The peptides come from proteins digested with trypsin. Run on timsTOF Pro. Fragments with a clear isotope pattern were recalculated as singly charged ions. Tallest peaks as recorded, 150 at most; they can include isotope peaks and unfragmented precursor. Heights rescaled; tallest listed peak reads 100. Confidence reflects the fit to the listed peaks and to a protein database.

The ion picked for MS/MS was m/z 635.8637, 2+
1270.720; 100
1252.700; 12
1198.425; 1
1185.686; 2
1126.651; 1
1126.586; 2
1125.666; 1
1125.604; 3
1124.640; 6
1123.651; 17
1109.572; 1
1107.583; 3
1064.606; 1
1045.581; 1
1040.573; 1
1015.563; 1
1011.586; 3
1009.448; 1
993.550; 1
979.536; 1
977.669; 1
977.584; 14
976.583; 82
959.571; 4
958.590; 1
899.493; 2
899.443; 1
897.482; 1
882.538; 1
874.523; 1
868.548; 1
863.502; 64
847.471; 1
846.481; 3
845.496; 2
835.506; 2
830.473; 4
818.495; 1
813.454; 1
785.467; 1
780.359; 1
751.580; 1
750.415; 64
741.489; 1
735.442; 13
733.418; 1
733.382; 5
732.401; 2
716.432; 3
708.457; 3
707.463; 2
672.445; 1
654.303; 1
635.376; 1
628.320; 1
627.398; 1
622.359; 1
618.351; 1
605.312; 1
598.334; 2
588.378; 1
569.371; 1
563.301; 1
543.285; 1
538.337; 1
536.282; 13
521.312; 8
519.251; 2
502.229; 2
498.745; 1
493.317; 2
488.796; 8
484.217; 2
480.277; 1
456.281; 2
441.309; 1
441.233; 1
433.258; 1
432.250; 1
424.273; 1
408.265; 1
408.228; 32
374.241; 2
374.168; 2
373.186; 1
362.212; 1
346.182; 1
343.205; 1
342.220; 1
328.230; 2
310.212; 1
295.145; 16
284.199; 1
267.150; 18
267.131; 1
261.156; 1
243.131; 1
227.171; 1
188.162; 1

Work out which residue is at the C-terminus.
K = lysine.

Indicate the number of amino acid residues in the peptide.
The peptide is 9 residues long.

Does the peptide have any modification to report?
Affirmative: hydroxyisobutyrylation on K5.

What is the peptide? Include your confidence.
FFLLK(+86.04)QFNK (good)

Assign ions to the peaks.
y2 = 261.16 | y4 = 536.28 | y5 = 750.42 | y7 = 976.58 | y7++ = 488.80 | y8 = 1123.65 | b2 = 295.15 | b3 = 408.23 | b4 = 521.31 | b5 = 735.44 | b6 = 863.50 | b6++ = 432.25 | y4-NH3 = 519.25 | y5-NH3 = 733.38 | y7-NH3++ = 480.28 | b6-H2O = 845.50 | b6-NH3 = 846.48 | b7-NH3 = 993.55 | b8-NH3 = 1107.58 | a2 = 267.15 | a4 = 493.32 | a6 = 835.51 | p = 1270.72 | FLL internal = 374.24 | LLK(+86.04) internal = 441.31 | LK(+86.04)Q internal = 456.28 | FLLK(+86.04) internal = 588.38 | y7 M+1 = 977.58

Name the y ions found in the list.
y2, y4, y5, y7 and y8.

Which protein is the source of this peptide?
Aldehyde dehydrogenase family 3 member A2 (Aldh3a2, P47740), residues 453 to 461; it is shared, with other genes numbering 1.

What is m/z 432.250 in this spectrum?
Ion: b6++. m/z: 432.250. Corresponds to the first 6 residues (FFLLKQ), charge 2+.